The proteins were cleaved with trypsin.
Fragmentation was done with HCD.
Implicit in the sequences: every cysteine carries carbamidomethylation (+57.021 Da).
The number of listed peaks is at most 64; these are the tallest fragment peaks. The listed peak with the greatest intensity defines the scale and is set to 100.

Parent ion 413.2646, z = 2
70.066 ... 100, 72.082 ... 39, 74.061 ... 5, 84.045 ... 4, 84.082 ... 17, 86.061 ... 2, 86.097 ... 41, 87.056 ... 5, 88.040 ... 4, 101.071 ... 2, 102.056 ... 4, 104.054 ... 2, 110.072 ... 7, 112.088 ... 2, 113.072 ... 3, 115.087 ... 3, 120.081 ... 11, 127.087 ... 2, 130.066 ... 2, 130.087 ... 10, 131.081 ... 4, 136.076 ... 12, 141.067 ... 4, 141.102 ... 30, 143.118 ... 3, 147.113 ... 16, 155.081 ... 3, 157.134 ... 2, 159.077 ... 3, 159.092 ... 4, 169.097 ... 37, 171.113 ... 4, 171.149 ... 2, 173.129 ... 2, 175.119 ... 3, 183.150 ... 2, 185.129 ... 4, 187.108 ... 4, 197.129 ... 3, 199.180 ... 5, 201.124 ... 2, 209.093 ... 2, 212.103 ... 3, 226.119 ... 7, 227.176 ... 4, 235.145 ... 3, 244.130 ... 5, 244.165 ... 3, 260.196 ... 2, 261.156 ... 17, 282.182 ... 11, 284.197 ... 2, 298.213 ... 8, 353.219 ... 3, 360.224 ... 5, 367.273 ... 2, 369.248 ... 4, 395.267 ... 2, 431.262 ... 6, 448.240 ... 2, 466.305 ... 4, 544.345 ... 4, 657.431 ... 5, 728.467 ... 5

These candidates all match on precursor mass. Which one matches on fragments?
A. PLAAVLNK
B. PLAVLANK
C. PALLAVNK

Chosen: C (PALLAVNK). Match counts for b and y ions: 6 for A, 5 for B and 11 for C.

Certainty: high, 99%
Identified fragments:
147.113 y1
261.156 y2
360.224 y3
431.262 y4
544.345 y5
657.431 y6
728.467 y7
169.097 b2
282.182 b3
395.267 b4
466.305 b5
130.087 y1-NH3
244.130 y2-NH3
141.102 a2
367.273 a4
143.118 int. AV-CO
157.134 int. AL-CO
171.113 int. AV
185.129 int. AL
199.180 int. LL-CO
227.176 int. LL
284.197 int. LAV
298.213 int. ALL
369.248 int. ALLA
70.066 imm(P)
72.082 imm(V)
84.082 imm(K-NH3)
86.097 imm(L/I)
87.056 imm(N)